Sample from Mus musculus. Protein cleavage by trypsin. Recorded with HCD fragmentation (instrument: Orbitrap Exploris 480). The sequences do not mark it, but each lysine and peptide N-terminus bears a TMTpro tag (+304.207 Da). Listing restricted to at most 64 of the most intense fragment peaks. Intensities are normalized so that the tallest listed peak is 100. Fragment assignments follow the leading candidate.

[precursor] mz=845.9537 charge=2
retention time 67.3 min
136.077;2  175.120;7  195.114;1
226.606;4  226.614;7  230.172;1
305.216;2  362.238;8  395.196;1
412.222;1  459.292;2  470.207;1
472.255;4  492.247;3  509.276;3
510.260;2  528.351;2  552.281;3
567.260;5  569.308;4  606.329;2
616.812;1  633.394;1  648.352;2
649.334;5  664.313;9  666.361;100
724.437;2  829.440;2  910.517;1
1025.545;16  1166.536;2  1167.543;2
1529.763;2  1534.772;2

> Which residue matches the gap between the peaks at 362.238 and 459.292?
For a gap of 97.054, the match is proline (P), with residue mass 97.053.

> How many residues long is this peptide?
13 residues.

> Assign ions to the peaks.
175.12: y_1 +R | 472.26: y_4 +PAE | 569.31: y_5 +P | 666.36: y_6 +P | 616.81: y_11²⁺ | 362.24: b_1 +G | 459.29: b_2 +P | 724.44: b_5 +PPA | 910.52: b_6 +W | 1025.55: b_7 +D | 552.28: y_5-NH3 | 648.35: y_6-H2O | 649.33: y_6-NH3 | 528.35: a_3 | 195.11: internal-PP | 395.20: internal-PPAE | 470.21: internal-PAWD | 492.25: internal-PPPAE | 567.26: internal-PPAWD | 664.31: internal-PPPAWD | 305.22: whole tag

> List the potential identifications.
GPPPAWDPPPAER
How sure: 99%

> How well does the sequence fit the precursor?
The computed m/z is 845.9472; the error is therefore +7.6 ppm.